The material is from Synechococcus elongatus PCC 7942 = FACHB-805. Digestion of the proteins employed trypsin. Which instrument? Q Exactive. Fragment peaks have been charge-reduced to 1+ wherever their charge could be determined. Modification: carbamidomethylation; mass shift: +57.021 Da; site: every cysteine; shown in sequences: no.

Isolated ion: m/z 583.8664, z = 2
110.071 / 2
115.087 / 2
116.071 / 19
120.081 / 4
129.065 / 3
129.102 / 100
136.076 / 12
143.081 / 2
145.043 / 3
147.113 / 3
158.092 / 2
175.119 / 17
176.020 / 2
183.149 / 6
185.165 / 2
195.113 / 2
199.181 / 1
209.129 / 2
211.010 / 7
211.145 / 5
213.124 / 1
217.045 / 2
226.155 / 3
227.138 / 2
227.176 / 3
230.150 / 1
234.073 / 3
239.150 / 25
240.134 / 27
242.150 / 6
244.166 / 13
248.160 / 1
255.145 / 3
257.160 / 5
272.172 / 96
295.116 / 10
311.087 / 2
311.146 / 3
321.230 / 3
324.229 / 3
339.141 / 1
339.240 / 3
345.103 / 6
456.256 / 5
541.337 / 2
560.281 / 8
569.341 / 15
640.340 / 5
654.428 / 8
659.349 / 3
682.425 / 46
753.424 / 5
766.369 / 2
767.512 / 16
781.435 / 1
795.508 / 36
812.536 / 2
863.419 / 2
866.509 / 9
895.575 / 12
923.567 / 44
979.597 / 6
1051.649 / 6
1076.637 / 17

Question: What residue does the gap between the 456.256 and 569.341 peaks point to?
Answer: Subtraction gives 113.085, which matches the residue mass of leucine or isoleucine (L/I) (113.084).

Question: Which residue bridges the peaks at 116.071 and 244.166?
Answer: Difference 128.095, in line with lysine (K) (residue mass 128.095).

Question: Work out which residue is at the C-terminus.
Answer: Proline, written P.

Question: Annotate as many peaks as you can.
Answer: 116.071 -> y1 +P; 244.166 -> y2 +K; 456.256 -> b4; 569.341 -> b5 +L; 682.425 -> b6 +L; 795.508 -> b7 +I; 923.567 -> b8 +Q; 226.155 -> y2-18; 227.138 -> y2-17; 239.150 -> b2-17; 654.428 -> a6; 767.512 -> a7; 895.575 -> a8

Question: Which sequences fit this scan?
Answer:
  RVAELLIQKP (0.99)

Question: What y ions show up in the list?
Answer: y1 and y2.

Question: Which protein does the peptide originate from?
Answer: Carboxysome assembly protein CcmM (ccmM, Q03513), residues 530 to 539 (other genes whose proteins hold it: 1).